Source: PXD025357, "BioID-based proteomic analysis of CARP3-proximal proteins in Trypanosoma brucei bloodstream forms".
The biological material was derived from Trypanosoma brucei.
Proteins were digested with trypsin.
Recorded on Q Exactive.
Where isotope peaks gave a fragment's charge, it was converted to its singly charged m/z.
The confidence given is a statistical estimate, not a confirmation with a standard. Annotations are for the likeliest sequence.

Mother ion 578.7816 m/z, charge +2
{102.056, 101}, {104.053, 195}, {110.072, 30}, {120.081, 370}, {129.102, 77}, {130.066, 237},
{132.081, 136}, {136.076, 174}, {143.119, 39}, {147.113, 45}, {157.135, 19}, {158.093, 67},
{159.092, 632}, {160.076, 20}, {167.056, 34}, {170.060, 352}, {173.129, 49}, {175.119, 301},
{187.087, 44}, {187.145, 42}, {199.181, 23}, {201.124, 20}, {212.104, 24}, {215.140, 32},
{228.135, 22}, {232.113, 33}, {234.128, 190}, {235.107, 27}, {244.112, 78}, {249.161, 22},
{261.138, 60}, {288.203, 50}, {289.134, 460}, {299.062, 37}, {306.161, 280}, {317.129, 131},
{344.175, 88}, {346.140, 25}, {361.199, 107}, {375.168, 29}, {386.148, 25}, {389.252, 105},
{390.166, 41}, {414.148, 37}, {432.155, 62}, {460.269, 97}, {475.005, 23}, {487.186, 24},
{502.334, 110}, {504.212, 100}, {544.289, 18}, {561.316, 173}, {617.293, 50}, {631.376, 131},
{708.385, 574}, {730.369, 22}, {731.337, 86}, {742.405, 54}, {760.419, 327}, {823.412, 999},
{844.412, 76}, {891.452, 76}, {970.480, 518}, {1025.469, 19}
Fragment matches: Imm-F 120.081 | y1-NH3 158.093 | Imm-W 159.092 | int TV-CO 173.129 | y1 175.119 | int TV 201.124 | a2 306.161 | y2-NH3 344.175 | y2 361.199 | y3 460.269 | y4-NH3 544.289 | y4 561.316 | y5 708.385 | y6 823.412 | y7 970.480
Matches: {"WFDFTVWR": "near certain, 99%"}
Chemical formula: C59H73N13O12; Calculated mass: 1155.5502 Da; Precursor error: -1.3 ppm; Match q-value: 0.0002; From protein: Calcium channel protein, putative (Tb10.70.4750, Q38BV7); Taxon: Trypanosoma brucei; Neutral mass: 1155.549 Da; Residues the ladder does not order: none